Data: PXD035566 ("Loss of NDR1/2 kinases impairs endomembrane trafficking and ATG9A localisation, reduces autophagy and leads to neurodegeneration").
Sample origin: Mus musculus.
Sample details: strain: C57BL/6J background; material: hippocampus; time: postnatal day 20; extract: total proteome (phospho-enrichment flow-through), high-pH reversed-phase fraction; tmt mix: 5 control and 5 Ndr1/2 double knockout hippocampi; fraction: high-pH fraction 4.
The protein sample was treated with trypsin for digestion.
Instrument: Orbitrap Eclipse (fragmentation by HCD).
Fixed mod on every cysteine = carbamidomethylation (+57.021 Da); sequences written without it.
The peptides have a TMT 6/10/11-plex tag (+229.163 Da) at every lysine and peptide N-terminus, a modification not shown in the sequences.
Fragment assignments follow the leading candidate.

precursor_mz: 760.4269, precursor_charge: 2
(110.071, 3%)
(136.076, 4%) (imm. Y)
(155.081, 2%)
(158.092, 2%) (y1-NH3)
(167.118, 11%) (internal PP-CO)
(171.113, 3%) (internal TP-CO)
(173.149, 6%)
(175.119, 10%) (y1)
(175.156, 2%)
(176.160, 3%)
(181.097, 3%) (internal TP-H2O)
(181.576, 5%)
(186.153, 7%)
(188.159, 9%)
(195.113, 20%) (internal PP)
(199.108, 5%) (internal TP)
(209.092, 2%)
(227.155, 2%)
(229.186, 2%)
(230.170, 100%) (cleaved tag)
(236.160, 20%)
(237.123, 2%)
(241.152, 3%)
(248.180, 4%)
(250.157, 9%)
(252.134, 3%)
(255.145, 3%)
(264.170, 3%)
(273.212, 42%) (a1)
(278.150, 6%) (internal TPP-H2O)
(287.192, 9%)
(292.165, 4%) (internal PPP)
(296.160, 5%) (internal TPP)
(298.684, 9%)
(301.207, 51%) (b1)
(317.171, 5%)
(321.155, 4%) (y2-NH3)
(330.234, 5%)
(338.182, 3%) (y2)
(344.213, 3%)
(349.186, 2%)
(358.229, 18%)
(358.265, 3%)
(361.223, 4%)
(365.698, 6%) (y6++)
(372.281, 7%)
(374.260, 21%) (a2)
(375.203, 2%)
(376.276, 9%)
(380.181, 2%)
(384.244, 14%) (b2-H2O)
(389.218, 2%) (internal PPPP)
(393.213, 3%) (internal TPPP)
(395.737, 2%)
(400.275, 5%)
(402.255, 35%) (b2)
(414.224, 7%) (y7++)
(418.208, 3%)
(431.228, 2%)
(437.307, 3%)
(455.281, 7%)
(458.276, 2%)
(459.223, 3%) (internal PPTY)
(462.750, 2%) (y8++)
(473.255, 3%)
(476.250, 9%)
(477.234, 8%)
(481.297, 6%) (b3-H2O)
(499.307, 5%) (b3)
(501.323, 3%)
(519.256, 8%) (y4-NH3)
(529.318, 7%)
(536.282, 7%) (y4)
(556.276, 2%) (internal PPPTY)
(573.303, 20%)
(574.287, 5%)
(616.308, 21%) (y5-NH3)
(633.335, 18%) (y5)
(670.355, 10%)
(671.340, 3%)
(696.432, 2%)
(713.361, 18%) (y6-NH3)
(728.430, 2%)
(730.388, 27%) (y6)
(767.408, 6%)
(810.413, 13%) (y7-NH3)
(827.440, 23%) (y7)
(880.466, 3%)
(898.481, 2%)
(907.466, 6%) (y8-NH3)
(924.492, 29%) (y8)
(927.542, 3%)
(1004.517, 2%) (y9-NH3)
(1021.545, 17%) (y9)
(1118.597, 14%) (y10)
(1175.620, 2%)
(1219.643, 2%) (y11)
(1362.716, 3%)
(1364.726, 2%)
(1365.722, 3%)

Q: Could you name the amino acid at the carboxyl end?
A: Residue: arginine (R).

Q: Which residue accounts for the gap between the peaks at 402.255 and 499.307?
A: It works out to 97.052, which fits proline (P) (residue mass 97.053).

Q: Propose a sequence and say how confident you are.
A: ATPPPPPPPTYR (near certain, 99%)

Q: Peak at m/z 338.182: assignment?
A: m/z 338.182 represents y2, namely the last 2 residues (YR), charge 1+.

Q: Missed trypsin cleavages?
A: No, none.

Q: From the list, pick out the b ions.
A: b1, b2 and b3.